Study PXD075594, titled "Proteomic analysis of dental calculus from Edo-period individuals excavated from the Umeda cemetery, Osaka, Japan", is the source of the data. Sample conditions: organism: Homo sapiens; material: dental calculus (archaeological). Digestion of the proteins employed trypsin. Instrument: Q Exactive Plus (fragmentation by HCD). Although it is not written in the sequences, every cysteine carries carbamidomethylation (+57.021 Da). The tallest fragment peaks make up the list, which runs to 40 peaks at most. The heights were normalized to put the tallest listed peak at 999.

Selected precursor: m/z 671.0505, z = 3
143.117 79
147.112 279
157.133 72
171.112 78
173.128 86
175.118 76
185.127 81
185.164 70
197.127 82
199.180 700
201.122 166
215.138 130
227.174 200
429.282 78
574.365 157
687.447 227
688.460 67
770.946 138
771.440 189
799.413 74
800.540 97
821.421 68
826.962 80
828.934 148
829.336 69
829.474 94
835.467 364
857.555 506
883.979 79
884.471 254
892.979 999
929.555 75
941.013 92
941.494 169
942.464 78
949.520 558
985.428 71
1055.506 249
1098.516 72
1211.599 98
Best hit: ILDEGRAGENVGLLLRGTK [very strong]
Modified residues: none; Explained intensity: 71%; Bond coverage: 10 of 18; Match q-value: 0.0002; Observed mass: 2010.130 Da; Order not fixed by the main ion series: G5-N10, L15-T18
Assigned peaks: internal-GL-CO at 143.12, y_1+ at 147.11, internal-GL at 171.11, a_2+ at 199.18, b_2+ at 227.17, y_8++ at 429.28, y_5+ at 574.37, y_6+ at 687.45, y_15++ at 770.95, y_16++ at 835.47, y_8+ at 857.56, y_17-H2O++ at 883.98, y_17-NH3++ at 884.47, y_17++ at 892.98, y_18-NH3++ at 941.01, y_18++ at 949.52, b_10+ at 1055.51, b_12+ at 1211.60